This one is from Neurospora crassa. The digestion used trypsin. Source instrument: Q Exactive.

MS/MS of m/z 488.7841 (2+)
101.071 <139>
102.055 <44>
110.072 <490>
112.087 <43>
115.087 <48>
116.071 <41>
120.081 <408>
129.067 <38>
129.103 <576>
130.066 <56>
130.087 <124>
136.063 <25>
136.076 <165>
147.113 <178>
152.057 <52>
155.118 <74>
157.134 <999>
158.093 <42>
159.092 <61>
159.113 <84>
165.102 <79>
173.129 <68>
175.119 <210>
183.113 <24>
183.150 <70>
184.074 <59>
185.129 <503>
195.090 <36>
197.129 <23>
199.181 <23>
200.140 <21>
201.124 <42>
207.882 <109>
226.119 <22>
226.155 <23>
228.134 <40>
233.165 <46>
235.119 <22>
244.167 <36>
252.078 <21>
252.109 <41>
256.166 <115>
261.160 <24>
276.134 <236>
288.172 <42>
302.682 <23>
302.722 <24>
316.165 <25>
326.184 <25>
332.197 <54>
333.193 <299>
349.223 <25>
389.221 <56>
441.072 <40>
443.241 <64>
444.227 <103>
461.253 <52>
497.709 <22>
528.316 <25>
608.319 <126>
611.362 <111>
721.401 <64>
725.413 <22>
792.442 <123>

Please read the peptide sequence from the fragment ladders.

The precursor ion at m/z 488.7841 carries charge 2+, so its neutral mass is 975.554 Da.

y ions in order from the C-terminus, measured from water plus a proton (19.018):
y1 147.113: +128.095 = K
y2 333.193: +186.080 = W
y3 461.253: +128.060 = Q
y4 608.319: +147.066 = F
y5 721.401: +113.082 = L/I
y6 792.442: +71.041 = A
Step from the final y ion to the whole peptide (MH+): 184.12 = a gap that fits A + L/I (order open)

The b-ion series, read from the N-terminus, with a start of 1.007 (one proton):
b2 185.129: +184.122 = a gap that fits A + L/I (order open)
b3 256.166: +71.037 = A

So far the sequence reads <gap 184.122>ALFQWK, with masses in place of the unread parts. Leu and Ile weigh the same, so both are written L.

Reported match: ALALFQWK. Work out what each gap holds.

184.122 = AL (calculated 184.121)
The whole peptide comes to 975.554 Da, against 975.554 measured.

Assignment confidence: almost certain, 99%
Peak labels: 157.134 (a2) | 129.103 (y1-H2O) | 185.129 (b2) | 120.081 (immonium F) | 333.193 (y2) | 276.134 (int. FQ) | 147.113 (y1) | 101.071 (immonium Q) | 608.319 (y4) | 130.087 (y1-NH3) | 792.442 (y6) | 256.166 (b3) | 444.227 (y3-NH3) | 721.401 (y5) | 443.241 (y3-H2O) | 159.092 (immonium W) | 389.221 (int. LFQ) | 332.197 (int. ALF) | 461.253 (y3) | 233.165 (int. LF-CO) | 316.165 (y2-NH3) | 261.160 (int. LF)